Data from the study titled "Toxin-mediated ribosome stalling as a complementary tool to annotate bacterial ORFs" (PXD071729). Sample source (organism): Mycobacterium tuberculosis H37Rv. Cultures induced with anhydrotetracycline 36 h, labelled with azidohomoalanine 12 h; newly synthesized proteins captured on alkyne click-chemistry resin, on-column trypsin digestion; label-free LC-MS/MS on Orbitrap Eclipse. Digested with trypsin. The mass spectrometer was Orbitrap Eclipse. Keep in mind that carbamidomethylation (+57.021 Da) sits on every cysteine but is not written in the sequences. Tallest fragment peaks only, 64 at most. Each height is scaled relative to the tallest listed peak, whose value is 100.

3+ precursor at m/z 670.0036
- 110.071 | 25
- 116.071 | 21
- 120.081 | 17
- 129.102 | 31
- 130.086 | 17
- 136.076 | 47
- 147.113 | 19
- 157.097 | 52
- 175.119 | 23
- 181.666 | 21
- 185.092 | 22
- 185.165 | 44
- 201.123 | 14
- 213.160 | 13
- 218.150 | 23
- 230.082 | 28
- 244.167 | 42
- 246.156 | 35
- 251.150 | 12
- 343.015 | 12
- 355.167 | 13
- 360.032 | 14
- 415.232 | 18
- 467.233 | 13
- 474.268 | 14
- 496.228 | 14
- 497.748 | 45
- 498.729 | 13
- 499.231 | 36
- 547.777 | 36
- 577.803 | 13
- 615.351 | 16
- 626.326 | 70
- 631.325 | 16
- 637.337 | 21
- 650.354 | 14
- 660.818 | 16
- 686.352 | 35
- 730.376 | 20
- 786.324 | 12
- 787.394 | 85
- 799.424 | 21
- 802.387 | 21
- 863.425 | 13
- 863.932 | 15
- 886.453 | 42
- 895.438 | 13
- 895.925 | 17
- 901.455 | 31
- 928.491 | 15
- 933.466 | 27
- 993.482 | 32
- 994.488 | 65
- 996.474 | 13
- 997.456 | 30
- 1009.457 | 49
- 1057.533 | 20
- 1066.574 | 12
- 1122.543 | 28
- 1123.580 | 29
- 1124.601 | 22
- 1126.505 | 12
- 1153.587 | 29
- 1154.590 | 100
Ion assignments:
y8: 787.394
b12: 1009.457
y2: 244.167
y9: 886.453
y1-H2O: 129.102
b13: 1122.543
imm. H: 110.071
y7: 730.376
y1: 147.113
y4: 415.232
y1-NH3: 130.086
y6: 615.351
y14++: 650.354
b12-H2O++: 496.228
Peptide: APGSMHAGVGSGLVGDTVGNPK (probable)
Mods: none
Molecular formula: C84H138N26O29S
Matched intensity: 25%
Taxon: Mycobacterium tuberculosis
Observed mass: 2006.989 Da
Residues the ladder does not order: A1-G8, V9-G12, T17-V18, G19-N20